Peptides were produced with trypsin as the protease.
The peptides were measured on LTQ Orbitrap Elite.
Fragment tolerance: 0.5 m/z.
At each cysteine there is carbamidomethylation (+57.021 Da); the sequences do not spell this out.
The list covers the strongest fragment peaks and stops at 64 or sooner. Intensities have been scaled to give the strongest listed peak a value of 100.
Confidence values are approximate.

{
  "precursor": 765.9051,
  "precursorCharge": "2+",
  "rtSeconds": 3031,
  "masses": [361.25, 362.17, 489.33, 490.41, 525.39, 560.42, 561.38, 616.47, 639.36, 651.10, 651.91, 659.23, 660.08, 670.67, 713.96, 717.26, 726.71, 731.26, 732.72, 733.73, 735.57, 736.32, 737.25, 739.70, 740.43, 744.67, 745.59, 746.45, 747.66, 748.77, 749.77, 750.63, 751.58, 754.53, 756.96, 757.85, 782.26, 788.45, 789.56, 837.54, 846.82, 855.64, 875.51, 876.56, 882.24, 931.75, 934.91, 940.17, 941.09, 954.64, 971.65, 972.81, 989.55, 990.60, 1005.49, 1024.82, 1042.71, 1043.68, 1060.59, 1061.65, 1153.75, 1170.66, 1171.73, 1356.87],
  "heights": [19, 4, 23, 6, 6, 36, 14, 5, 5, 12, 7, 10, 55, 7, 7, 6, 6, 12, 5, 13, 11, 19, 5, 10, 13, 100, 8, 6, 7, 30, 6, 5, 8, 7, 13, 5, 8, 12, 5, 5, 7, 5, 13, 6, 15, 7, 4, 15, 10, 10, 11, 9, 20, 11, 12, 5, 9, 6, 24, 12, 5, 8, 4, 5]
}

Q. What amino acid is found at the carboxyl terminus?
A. Arginine (R)

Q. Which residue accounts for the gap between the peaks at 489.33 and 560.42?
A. Subtraction gives 71.09, which matches the residue mass of alanine (A) (71.04).

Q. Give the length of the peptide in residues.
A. Length: 13 residues.

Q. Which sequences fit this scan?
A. VLSK[+43.0058]ANSEVAQWR
Probability correct: 0.90

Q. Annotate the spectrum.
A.
- y2, 361.25
- y2+i, 362.17
- y3, 489.33
- y3+i, 490.41
- b5-NH3, 525.39
- y4, 560.42
- y4+i, 561.38
- y10^2, 616.47
- b6-NH3, 639.36
- y11-H2O^2, 651.10
- y11^2, 660.08
- precursor-H2O^2, 756.96
- y6, 788.45
- y6+i, 789.56
- y7, 875.51
- y7+i, 876.56
- b9-NH3, 954.64
- b9, 971.65
- y8, 989.55
- y8+i, 990.60
- b10, 1042.71
- b10+i, 1043.68
- y9, 1060.59
- y9+i, 1061.65
- b11-NH3, 1153.75
- b11, 1170.66
- b11+i, 1171.73
- b12, 1356.87

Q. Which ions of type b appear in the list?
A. b9, b10, b11 and b12.

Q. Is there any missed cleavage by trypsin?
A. None.